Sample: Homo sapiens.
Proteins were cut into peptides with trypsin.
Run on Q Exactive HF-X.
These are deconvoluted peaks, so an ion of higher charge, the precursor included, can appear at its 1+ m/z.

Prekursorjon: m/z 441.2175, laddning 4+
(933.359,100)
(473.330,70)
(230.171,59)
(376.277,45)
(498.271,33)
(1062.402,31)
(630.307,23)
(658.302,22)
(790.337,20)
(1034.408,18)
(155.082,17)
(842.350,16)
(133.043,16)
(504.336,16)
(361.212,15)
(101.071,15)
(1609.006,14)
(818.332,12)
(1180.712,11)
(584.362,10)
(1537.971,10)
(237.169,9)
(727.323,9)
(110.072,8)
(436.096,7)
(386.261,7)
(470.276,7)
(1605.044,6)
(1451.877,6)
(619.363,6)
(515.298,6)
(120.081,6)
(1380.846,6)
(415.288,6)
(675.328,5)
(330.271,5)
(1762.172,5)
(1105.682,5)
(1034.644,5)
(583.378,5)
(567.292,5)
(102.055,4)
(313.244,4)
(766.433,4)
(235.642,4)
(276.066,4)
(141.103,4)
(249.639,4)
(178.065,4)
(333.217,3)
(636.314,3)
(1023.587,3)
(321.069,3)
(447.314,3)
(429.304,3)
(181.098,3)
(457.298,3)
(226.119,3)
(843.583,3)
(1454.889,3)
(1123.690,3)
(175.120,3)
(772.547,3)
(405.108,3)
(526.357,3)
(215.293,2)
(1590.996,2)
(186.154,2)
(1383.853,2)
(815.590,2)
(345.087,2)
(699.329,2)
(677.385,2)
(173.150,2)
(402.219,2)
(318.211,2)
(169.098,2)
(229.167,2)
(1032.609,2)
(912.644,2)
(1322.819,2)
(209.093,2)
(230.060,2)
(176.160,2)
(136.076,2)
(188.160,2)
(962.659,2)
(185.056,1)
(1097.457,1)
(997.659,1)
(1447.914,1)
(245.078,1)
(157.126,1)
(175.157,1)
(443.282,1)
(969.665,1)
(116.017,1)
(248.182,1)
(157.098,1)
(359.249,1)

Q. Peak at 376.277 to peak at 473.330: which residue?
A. It works out to 97.053, which fits proline (P) (residue mass 97.053).

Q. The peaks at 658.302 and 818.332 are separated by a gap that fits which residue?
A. Gap: 160.030 | Match: cysteine (C) with carbamidomethylation | Residue mass: 160.031

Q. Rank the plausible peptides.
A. {"(tmt)-MHC(cam)C(cam)DEVQPK(tmt)": 0.99}

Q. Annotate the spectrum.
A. 101.071 Q immonium; 102.055 E immonium; 110.072 H immonium; 133.043 C(cam) immonium; 226.119 QP internal; 230.171 cleaved tag; 237.169 y2++; 245.078 DE internal; 249.639 b2++; 276.066 C(cam)D internal; 321.069 C(cam)C(cam) internal; 333.217 a1+; 359.249 y1-NH3+; 361.212 b1+; 376.277 y1+; 405.108 C(cam)DE internal; 436.096 C(cam)C(cam)D internal; 470.276 a2+; 473.330 y2+; 498.271 b2+; 583.378 y3-H2O+; 584.362 y3-NH3+; 630.307 a3+; 658.302 b3+; 790.337 a4+; 818.332 b4+; 933.359 b5+; 1034.408 a6+; 1062.402 b6+

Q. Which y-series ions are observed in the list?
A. y1 and y2.